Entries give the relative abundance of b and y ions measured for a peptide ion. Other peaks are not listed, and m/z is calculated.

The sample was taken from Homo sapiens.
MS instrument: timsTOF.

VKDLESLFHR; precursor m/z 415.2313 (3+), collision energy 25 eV
312.178 45 y2
451.248 54 y7++
459.246 100 y3
508.762 44 y8++
572.330 36 y4
572.809 62 y9++
585.324 32 b5
659.362 38 y5
672.356 14 b6
785.440 42 b7
788.405 31 y6
901.489 31 y7
1016.516 19 y8

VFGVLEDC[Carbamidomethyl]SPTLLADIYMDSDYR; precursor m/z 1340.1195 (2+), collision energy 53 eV
304.166 73 b3
338.182 72 y2
403.234 59 b4
516.318 51 b5
540.241 26 y4
645.361 54 b6
655.268 57 y5
760.388 39 b7
786.309 62 y6
920.418 38 b8
949.372 100 y7
1007.450 63 b9
1062.456 73 y8
1177.483 32 y9
1248.520 31 y10
1318.635 88 b12

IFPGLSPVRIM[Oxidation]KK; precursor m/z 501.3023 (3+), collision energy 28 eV
261.160 84 b2
268.167 72 y4++
415.234 62 b4
528.318 80 b5
535.327 97 y4
572.847 100 y10++
615.350 77 b6
621.374 68 y11++
712.403 36 b7
1144.687 25 y10

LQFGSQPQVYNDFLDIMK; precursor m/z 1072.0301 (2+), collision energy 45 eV
242.150 55 b2
278.153 100 y2
389.218 44 b3
391.237 27 y3
446.240 26 b4
533.272 31 b5
619.348 29 y5
661.330 85 b6
758.383 44 b7
766.417 59 y6
881.444 30 y7
886.442 44 b8
985.510 38 b9
995.487 32 y8
1148.573 32 b10
1158.550 18 y9
1257.618 29 y10
1482.730 54 y12
1610.788 11 y13
1637.796 15 b14
1697.820 24 y14

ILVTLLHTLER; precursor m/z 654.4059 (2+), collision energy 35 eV
227.175 79 b2
326.244 33 b3
417.246 30 y3
427.292 47 b4
518.293 94 y4
540.376 74 b5
653.460 28 b6
655.352 100 y5
768.436 100 y6
790.519 46 b7
881.520 25 y7
891.566 18 b8
982.568 66 y8
1081.636 50 y9
1133.693 18 b10
1194.720 22 y10

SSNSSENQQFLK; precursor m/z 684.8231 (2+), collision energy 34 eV
260.197 31 y2
407.265 29 y3
535.324 32 y4
592.221 18 b6
663.382 42 y5
706.264 27 b7
777.425 16 y6
834.322 14 b8
906.468 100 y7
962.381 41 b9
993.500 31 y8
1080.532 20 y9
1109.449 18 b10
1194.575 29 y10
1222.533 27 b11

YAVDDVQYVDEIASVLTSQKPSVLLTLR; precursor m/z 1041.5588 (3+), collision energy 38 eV
235.108 67 b2
449.203 61 b4
502.335 27 y4
564.230 100 b5
663.298 67 b6
791.357 67 b7
898.572 60 y8
913.559 75 y17++
954.420 63 b8
1035.594 22 y19++
1053.489 40 b9
1085.128 78 y20++
1154.726 26 y10
1166.660 53 y21++
1230.689 66 y22++
1280.223 93 y23++
1337.737 89 y24++
1395.250 90 y25++
1444.784 57 y26++

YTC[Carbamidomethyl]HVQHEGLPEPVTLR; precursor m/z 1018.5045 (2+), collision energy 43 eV
425.149 75 b3
585.372 64 y5
661.276 66 b5
811.467 59 y7
1247.674 100 y11

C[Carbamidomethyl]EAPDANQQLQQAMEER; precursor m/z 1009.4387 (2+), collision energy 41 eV
290.081 92 b2
361.118 59 b3
433.204 47 y3
564.245 100 y4
635.282 59 y5
644.234 40 b6
763.340 42 y6
891.399 32 y7
1004.483 41 y8
1014.395 20 b9
1127.479 69 b10
1132.542 44 y9
1454.633 44 b13
1560.707 66 y13
1657.760 54 y14